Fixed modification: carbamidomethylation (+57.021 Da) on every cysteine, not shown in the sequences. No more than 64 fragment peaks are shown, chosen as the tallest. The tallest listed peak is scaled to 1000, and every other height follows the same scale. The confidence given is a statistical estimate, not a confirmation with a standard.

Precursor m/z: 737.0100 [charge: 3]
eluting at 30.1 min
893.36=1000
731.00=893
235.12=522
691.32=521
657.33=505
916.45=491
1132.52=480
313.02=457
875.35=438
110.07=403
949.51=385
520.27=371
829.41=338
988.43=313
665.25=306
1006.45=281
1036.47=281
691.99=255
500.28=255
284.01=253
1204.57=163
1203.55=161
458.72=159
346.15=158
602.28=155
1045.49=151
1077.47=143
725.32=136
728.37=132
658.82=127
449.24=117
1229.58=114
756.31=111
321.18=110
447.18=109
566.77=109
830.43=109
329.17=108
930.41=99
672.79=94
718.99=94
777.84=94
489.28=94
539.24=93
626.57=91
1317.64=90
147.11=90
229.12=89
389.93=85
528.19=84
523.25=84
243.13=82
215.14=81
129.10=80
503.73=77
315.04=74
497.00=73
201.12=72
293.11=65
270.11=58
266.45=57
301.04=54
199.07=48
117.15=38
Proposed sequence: HPEEGDLDLASESTAHAQSSK
Confidence in the match: fairly confident, 90%
PTMs: none
Elemental formula: C90H141N27O38
Error: +6.8 ppm
Share of listed intensity explained: 73%
Cleavages seen: 16 of 20
Ion assignments:
110.07	H immonium
129.10	y1-H2O
147.11	y1
201.12	internal-DL-CO
229.12	internal-DL
235.12	b2
321.18	y3
329.17	y6++
346.15	b3-H2O
447.18	b8++
449.24	y4
458.72	y9++
503.73	b9++
520.27	y5
523.25	y10++
528.19	internal-PEEGD
539.24	b10++
566.77	y11++
602.28	y12++
657.33	y6
658.82	y13++
665.25	b6
691.32	y20+++
728.37	y7
731.00	precursor-H2O+++
829.41	y8
875.35	b8-H2O
893.36	b8
916.45	y9
988.43	b19++
1006.45	b9
1036.47	y20++
1045.49	y10
1077.47	b10
1132.52	y11
1203.55	y12

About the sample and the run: Organism of origin: Homo sapiens. Precursors were fragmented using HCD.